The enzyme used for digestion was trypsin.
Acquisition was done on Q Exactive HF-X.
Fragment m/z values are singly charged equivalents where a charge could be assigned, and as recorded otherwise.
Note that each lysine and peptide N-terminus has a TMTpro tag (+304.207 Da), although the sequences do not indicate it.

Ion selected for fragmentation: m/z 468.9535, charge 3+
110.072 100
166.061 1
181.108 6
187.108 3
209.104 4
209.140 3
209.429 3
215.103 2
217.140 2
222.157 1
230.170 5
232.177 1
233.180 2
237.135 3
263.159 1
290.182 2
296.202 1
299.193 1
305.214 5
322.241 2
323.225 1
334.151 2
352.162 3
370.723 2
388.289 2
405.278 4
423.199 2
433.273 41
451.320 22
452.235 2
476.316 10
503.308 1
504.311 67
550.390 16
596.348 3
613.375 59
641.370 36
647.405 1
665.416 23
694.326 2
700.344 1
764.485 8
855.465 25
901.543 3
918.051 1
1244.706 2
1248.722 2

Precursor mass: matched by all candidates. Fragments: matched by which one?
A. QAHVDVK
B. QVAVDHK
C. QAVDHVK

Pick A, QAHVDVK.

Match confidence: very strong, 99%
Matched peaks:
| m/z | ion |
|---|---|
| 451.320 | y1 |
| 550.390 | y2 |
| 665.416 | y3 |
| 764.485 | y4 |
| 901.543 | y5 |
| 433.273 | b1 |
| 504.311 | b2 |
| 641.370 | b3 |
| 370.723 | b4(2+) |
| 855.465 | b5 |
| 647.405 | y3-H2O |
| 405.278 | a1 |
| 476.316 | a2 |
| 613.375 | a3 |
| 181.108 | int. AH-CO |
| 187.108 | int. VD-CO |
| 209.104 | int. AH |
| 209.140 | int. HV-CO |
| 215.103 | int. VD |
| 237.135 | int. HV |
| 352.162 | int. HVD |
| 423.199 | int. AHVD |
| 110.072 | immonium H |
| 305.214 | whole tag |